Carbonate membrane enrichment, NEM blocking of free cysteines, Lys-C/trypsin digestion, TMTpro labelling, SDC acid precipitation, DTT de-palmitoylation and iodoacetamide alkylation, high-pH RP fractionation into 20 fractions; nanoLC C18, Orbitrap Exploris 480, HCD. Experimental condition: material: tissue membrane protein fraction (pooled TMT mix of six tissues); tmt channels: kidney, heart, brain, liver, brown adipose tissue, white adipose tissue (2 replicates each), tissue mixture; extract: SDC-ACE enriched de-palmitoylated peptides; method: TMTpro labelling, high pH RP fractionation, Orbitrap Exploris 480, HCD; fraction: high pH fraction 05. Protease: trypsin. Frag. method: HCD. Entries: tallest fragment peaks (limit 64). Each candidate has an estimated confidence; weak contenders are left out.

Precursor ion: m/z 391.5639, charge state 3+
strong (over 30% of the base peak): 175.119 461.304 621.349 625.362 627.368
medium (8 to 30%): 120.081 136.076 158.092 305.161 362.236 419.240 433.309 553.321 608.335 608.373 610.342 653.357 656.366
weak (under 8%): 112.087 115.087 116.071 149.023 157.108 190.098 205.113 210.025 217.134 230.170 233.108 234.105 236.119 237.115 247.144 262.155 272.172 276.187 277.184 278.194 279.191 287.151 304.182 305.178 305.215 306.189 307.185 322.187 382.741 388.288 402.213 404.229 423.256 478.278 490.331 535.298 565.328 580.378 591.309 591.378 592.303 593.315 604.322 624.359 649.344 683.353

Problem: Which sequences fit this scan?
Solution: GK[+304.2071]TYPFR
Certainty: 98%

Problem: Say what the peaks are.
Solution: 112.087 [immonium R-NH3] | 120.081 [immonium F] | 136.076 [immonium Y] | 157.108 [y_1-H2O] | 158.092 [y_1-NH3] | 175.119 [y_1] | 305.161 [y_2-NH3] | 305.215 [intact tag] | 322.187 [y_2] | 402.213 [y_3-NH3] | 419.240 [y_3] | 490.331 [b_2] | 591.378 [b_3] | 683.353 [y_5]

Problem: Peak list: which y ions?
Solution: y1, y2, y3 and y5.

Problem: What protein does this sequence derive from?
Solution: Amine oxidase [flavin-containing] A (Maoa, Q64133, Mus musculus), residues 103 to 109.